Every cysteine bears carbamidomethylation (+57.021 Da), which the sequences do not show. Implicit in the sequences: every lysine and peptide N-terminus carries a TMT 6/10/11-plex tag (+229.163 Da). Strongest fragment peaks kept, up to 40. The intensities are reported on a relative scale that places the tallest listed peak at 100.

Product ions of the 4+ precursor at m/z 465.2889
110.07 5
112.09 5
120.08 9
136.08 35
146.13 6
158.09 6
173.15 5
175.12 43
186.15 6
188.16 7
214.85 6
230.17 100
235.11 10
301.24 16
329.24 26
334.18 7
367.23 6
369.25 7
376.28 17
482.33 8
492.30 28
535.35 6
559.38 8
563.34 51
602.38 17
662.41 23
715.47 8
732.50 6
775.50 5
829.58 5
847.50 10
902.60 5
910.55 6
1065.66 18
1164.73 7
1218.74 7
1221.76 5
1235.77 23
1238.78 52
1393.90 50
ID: RIYANMFKK (almost certain, 98%)
Molecular formula: C78[13C]12H147N18[15N]3O18S; Calculated monoisotopic mass: 1857.1267 Da; Mass error: -0.1 ppm; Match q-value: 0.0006; From protein: Peptidyl-prolyl cis-trans isomerase FKBP5 (FKBP5, Q13451); Residues: 407-415; Protein's organism: Homo sapiens; Order not shown by the fragments: R1-Y3, M6-K8
Marked peaks: 376.28 y1+, 563.34 y5++, 662.41 b3+, 367.23 b4++, 847.50 b5+, 482.33 b2-NH3+, 112.09 imm. R-NH3, 120.08 imm. F, 136.08 imm. Y, 230.17 cleaved tag

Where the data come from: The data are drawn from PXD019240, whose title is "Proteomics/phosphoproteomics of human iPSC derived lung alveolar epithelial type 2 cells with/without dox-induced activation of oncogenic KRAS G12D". Biological source: Homo sapiens. Tryptic digestion, TMT 10-plex labelling of eight samples, pooling, basic reversed-phase HPLC into 12 fractions; each fraction analysed directly for proteome and after phosphopeptide enrichment; HCD on Q Exactive HF-X; MaxQuant/Andromeda peak lists. Experimental condition: strain: iPSC line with NKX2-1 GFP and SFTPC tdTomato reporters; material: iPSC-derived alveolar epithelial type 2 cells; genotype: doxycycline-inducible KRAS G12D in AAVS1; extract: whole proteome; tmt mix: doxycycline vs vehicle. The sample was digested using trypsin. Instrument for these spectra: Q Exactive HF-X. Multiply charged fragments may be listed at their singly charged m/z, since the data were charge-deconvoluted.